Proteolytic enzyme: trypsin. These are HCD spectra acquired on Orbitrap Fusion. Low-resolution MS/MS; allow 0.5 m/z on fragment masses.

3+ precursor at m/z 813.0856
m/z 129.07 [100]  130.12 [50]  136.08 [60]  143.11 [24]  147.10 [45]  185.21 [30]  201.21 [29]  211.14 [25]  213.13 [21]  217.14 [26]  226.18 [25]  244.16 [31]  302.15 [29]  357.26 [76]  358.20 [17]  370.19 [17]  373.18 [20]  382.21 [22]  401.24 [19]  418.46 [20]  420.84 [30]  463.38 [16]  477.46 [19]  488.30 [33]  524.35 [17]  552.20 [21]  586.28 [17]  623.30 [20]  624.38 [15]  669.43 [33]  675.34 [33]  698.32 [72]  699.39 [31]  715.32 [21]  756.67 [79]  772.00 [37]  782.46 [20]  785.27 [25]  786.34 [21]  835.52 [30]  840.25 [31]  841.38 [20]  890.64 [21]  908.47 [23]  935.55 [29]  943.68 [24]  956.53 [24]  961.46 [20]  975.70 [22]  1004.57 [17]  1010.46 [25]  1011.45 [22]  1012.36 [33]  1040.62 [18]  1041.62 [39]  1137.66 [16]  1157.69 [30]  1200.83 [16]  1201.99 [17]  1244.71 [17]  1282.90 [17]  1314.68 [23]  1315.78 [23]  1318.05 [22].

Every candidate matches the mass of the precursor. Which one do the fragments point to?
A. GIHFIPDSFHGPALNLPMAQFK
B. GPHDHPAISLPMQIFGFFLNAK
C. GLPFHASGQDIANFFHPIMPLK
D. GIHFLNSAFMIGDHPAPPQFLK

Answer: C (GLPFHASGQDIANFFHPIMPLK). Per candidate, the matched b and y ions number 5 for A, 4 for B, 17 for C and 6 for D.

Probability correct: 0.99
Peak identities: {"y1-H2O": 129.07, "a2": 143.11, "y1": 147.10, "y3": 357.26, "y3 iso1": 358.20, "y7 2+": 418.46, "y4": 488.30, "a5": 524.35, "b5": 552.20, "b6": 623.30, "y18 3+": 675.34, "y6": 698.32, "y6 iso1": 699.39, "y20 3+": 756.67, "y13 2+": 772.00, "y7": 835.52, "y17 2+": 943.68, "b18 2+": 975.70, "b10": 1010.46, "y18 2+": 1012.36, "y11": 1314.68, "y11 iso1": 1315.78}